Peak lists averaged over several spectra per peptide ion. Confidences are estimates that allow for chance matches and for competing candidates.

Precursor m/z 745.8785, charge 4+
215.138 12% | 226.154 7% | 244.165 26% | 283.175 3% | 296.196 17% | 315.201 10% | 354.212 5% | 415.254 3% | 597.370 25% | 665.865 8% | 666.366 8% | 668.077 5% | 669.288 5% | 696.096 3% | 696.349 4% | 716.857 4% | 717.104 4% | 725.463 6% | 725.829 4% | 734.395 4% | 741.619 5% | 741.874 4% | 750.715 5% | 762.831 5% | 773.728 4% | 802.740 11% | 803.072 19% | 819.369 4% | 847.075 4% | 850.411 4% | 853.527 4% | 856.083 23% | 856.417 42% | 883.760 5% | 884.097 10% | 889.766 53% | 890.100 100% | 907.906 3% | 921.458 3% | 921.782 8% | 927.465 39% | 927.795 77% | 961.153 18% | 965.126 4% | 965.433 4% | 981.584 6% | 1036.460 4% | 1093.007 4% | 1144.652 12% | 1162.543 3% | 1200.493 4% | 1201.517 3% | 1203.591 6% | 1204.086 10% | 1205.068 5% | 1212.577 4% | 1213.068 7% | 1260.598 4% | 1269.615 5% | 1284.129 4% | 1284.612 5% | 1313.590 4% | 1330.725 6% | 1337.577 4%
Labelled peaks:
mz,ion
244.17,y2 +PK
315.20,y3 +A
597.37,y6 +PGK
725.46,y7 +K
853.53,y8 +Q
981.58,y9 +Q
1144.65,y10 +Y
1330.73,y11 +W
665.87,y11(2+)
734.40,y12(2+) +H
773.73,y20(3+)
1203.59,y21(2+) +S
802.74,y21(3+)
856.08,y22(3+) +C(cam)
889.77,y23(3+) +T
927.47,y24(3+) +I
961.15,y25(3+) +T
415.25,b4
1269.62,b22(2+)
226.15,y2-H2O
296.20,b3-H2O
1260.60,b22-H2O(2+)
741.62,p-NH3(4+)
215.14,int(TI)
283.18,int(KPG)
354.21,int(QKP)
666.37,y11(2+) isotope
741.87,p-NH3(4+) isotope
803.07,y21(3+) isotope
856.42,y22(3+) isotope
890.10,y23(3+) isotope
927.80,y24(3+) isotope
1204.09,y21(2+) isotope
Hits:
#1 VTITC(cam)SASSRVGYMHWYQQKPGKAPK (high, 99%)
Mods: carbamidomethylation on C5
Formula: C132H206N38O37S2
Theoretical neutral mass: 2979.4848 Da
Intensity explained: 81%
Bond coverage: 16 of 25
Order not shown by the fragments: A7-M14, P21-G22, P25-K26

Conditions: Note that fragmentation was by HCD.